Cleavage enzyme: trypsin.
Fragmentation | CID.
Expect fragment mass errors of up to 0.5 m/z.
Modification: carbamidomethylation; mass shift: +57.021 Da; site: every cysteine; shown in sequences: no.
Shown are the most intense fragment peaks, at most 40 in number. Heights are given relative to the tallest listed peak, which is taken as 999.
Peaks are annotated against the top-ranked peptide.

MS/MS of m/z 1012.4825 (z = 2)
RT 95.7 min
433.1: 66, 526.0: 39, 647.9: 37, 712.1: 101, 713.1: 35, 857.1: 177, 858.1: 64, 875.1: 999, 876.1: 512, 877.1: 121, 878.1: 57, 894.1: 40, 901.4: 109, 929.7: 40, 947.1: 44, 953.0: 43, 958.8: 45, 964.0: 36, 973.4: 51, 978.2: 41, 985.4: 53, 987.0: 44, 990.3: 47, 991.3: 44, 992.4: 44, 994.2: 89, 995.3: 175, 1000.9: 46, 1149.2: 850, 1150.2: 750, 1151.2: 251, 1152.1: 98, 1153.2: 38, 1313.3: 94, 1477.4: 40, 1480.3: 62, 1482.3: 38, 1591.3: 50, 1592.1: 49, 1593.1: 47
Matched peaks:
* 433.1 = y4
* 526.0 = b7-18
* 712.1 = b9
* 713.1 = b9 isotope
* 857.1 = b10-18
* 858.1 = b10-18 isotope
* 875.1 = b10
* 876.1 = b10 isotope
* 978.2 = y9-17
* 995.3 = y9
* 1149.2 = y11
* 1150.2 = y11 isotope
* 1313.3 = b15-17
* 1477.4 = b16
* 1591.3 = b17
Candidates, best first: {"GLGGSGDPAYPGGPFFNPLGF": "85%"}
Chemical formula: C96H130N22O27
Precursor error: +1.4 ppm
Bond coverage: 5 of 20
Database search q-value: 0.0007
Precursor neutral mass: 2022.950 Da
Cleavage: one end was not made by the enzyme
Residues the ladder does not order: G1-A9, P11-G12, G13-F16, P18-F21